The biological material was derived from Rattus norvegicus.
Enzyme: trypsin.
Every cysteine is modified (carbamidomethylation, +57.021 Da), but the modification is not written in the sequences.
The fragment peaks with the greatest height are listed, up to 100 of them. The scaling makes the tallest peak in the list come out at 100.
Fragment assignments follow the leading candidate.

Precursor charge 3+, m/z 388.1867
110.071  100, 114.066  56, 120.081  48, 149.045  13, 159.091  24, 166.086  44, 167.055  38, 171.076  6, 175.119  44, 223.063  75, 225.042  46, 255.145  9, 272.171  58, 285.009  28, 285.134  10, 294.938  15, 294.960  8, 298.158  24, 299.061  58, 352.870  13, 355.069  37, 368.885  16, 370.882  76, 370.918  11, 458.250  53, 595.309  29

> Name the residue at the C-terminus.
R, that is, arginine.

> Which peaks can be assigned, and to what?
ion	m/z
y1	175.119
y2	272.171
y3	458.250
y4	595.309
y4(2+)	298.158
y2-17	255.145
internal FH	285.134
imm(H)	110.071
imm(F)	120.081
imm(W)	159.091

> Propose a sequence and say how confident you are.
VM(+15.99)SSFHWPR
Est. probability: 0.99
Other candidates: -

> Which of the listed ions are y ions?
y1, y2, y3 and y4.

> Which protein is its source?
Alpha-amylase (Amy1, A0A8I5ZY75), residues 376 to 384 (shared; other genes: 1).